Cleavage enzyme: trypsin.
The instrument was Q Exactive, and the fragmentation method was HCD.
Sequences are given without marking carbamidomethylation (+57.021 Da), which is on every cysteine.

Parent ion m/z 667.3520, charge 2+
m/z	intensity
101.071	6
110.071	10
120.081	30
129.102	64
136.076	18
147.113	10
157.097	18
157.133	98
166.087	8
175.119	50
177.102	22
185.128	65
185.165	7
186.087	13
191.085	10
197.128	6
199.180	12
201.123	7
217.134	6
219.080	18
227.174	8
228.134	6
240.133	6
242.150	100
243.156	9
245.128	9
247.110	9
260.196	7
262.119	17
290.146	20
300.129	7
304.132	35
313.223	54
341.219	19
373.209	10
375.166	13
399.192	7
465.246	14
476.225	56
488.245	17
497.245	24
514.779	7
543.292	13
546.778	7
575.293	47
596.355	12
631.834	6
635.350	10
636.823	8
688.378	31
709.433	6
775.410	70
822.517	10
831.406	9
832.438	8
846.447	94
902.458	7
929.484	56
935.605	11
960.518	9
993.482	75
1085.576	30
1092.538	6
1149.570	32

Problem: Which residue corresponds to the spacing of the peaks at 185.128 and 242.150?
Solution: With a residue mass of 57.021, glycine (G) matches the gap of 57.022.

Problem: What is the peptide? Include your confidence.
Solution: ALGVM(ox)ASLVWDR (99%)

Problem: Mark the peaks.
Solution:
175.119 → y1
290.146 → y2
476.225 → y3
575.293 → y4
688.378 → y5
775.410 → y6
846.447 → y7
993.482 → y8
497.245 → y8²⁺
546.778 → y9²⁺
1149.570 → y10
631.834 → y11²⁺
185.128 → b2
242.150 → b3
341.219 → b4
929.484 → y8-CH4SO
465.246 → y8-CH4SO²⁺
514.779 → y9-CH4SO²⁺
1085.576 → y10-CH4SO
157.133 → a2
313.223 → a4
635.350 → precursor-CH4SO²⁺
129.102 → GV-CO internal
157.097 → GV internal
191.085 → M(ox)A-CO internal
201.123 → SL internal
219.080 → M(ox)A internal
247.110 → VM(ox) internal
304.132 → GVM(ox) internal

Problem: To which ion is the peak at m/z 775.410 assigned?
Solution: Peak at m/z 775.410, assigned y6: the last 6 residues (SLVWDR), charge 1+.

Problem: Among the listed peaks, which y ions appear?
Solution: y1, y2, y3, y4, y5, y6, y7, y8, y9, y10 and y11.

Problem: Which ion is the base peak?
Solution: For m/z 242.150, the assignment is b3: the first 3 residues (ALG), charge 1+.

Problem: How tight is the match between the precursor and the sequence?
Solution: The deviation from the calculated m/z of 667.3503 is +2.6 ppm.